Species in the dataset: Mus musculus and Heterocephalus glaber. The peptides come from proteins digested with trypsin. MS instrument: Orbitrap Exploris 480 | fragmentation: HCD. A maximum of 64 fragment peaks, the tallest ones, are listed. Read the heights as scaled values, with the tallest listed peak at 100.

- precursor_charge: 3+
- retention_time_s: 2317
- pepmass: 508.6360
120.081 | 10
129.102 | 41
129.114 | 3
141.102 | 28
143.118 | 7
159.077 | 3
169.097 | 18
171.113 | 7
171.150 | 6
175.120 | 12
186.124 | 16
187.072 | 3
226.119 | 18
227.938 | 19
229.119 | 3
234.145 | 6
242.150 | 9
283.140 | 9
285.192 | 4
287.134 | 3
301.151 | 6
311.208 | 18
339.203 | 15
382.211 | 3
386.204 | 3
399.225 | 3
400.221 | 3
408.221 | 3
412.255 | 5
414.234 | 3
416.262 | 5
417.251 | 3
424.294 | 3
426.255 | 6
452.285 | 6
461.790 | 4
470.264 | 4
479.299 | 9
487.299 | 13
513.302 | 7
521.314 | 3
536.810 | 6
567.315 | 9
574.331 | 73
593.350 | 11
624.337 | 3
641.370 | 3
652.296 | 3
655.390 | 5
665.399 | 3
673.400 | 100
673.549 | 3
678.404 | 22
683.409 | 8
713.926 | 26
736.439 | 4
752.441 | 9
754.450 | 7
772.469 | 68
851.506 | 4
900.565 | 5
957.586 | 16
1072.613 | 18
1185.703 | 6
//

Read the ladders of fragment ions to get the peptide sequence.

Given a precursor m/z of 508.6360 and a charge of 3+, the neutral mass equals 1522.886 Da.

y-ion ladder, read starting at the C-terminus, from H2O plus a proton (19.018):
y1 175.120: +156.102 = R
y3 416.262: +241.142 = a gap that fits L/I + Q (order open)
y4 487.299: +71.037 = A
y5 574.331: +87.032 = S
y6 673.400: +99.069 = V
y7 772.469: +99.069 = V
y8 900.565: +128.096 = K
y9 957.586: +57.021 = G
y10 1072.613: +115.027 = D
y11 1185.703: +113.090 = L/I
Gap from the last y ion to MH+: 338.19 = residues not identified by this step

b ladder, read from the N-terminal end, beginning with a proton (1.007):
b2 169.097: +168.090 = a gap that fits A + P (order open)
b3 226.119: +57.022 = G
b4 339.203: +113.084 = L/I
b5 452.285: +113.082 = L/I
b6 567.315: +115.030 = D
b7 624.337: +57.022 = G
b9 851.506: +227.169 = a gap that fits K + V (order open)

So far the sequence reads {168.090}GLLDGKVVSA{241.142}R, with masses in place of the unread parts. Leu and Ile weigh the same, so both are written L.

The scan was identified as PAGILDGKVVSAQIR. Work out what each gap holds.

Gap 168.090 -> PA (168.090)
Gap 241.142 -> QI (241.143)
Whole peptide: calculated 1522.883 Da, measured 1522.886.

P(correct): 99%
Annotation:
| m/z | ion |
|---|---|
| 129.114 | R immonium |
| 141.102 | a2+ |
| 143.118 | internal GI-CO |
| 159.077 | internal SA |
| 169.097 | b2+ |
| 171.113 | internal GI |
| 175.120 | y1+ |
| 186.124 | internal GK |
| 226.119 | b3+ |
| 229.119 | internal LD |
| 242.150 | internal QI |
| 285.192 | internal GKV |
| 287.134 | internal SAQ |
| 301.151 | internal DGK |
| 311.208 | a4+ |
| 339.203 | b4+ |
| 386.204 | internal VSAQ |
| 399.225 | internal GILD |
| 400.221 | internal DGKV |
| 414.234 | internal LDGK |
| 416.262 | y3+ |
| 417.251 | b9-H2O++ |
| 424.294 | a5+ |
| 426.255 | b9++ |
| 452.285 | b5+ |
| 479.299 | y9++ |
| 487.299 | y4+ |
| 536.810 | y10++ |
| 567.315 | b6+ |
| 574.331 | y5+ |
| 593.350 | y11++ |
| 624.337 | b7+ |
| 655.390 | y6-H2O+ |
| 673.400 | y6+ |
| 678.404 | y13++ |
| 713.926 | y14++ |
| 772.469 | y7+ |
| 851.506 | b9+ |
| 900.565 | y8+ |
| 957.586 | y9+ |
| 1072.613 | y10+ |
| 1185.703 | y11+ |